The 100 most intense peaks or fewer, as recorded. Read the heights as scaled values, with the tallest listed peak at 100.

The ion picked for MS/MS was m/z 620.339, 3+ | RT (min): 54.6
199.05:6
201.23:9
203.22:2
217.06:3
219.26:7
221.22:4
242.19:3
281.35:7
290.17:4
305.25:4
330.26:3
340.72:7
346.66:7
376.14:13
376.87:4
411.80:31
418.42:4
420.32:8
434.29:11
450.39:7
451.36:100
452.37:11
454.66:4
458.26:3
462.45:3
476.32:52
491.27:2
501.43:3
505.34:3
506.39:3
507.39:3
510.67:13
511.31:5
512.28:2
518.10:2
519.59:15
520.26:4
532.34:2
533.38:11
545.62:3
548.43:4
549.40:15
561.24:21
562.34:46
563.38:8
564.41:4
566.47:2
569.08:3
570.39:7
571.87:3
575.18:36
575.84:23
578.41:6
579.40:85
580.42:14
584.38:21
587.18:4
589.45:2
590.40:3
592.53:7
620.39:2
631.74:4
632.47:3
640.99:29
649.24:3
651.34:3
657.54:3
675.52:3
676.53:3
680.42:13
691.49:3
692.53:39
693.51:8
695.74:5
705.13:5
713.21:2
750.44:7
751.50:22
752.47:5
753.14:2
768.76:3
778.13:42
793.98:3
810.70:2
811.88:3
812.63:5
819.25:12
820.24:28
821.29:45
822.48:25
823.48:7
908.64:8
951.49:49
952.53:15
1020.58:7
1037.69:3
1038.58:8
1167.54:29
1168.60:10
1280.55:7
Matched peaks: 451.36: y1+ +K(itraq8), 579.40: y2+ +Q, 692.53: y3+ +L, 908.64: y5+ +SE, 1037.69: y6+ +E, 519.59: y6++, 590.40: y8++ +AA, 434.29: b1+ +(itraq8)-E, 533.38: b2+ +V, 680.42: b3+ +M(ox), 751.50: b4+ +A, 411.80: b5++ +A, 951.49: b6+ +E, 476.32: b6++, 1038.58: b7+ +S, 1167.54: b8+ +E, 584.38: b8++, 640.99: b9++ +L, 562.34: y2-NH3+, 575.18: b8-H2O++, 505.34: a2+, 452.37: y1+ 13C, 563.38: y2-NH3+ 13C, 580.42: y2+ 13C, 693.51: y3+ 13C, 752.47: b4+ 13C, 952.53: b6+ 13C, 1168.60: b8+ 13C
ID: (itraq8)-EVM(ox)AAESELQK(itraq8)
Conf.: very strong, 99%
Chemical formula: C65[13C]14H135N19[15N]2O27S
Explained intensity: 58%
Cleavages seen: 10 of 10
Source protein: Protein DPCD (Dpcd, Q6AYM4)
Precursor neutral mass: 1857.995 Da
Order taken from the database: none

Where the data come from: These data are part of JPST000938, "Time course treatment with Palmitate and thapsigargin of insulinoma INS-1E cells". Biological source: Rattus rattus. Sample details: material: INS-1E insulinoma cells; strain: INS-1E. Digest: trypsin. Mass spectrometer LTQ Orbitrap Velos, fragmentation CID. Fragment m/z values are accurate only to about 0.5.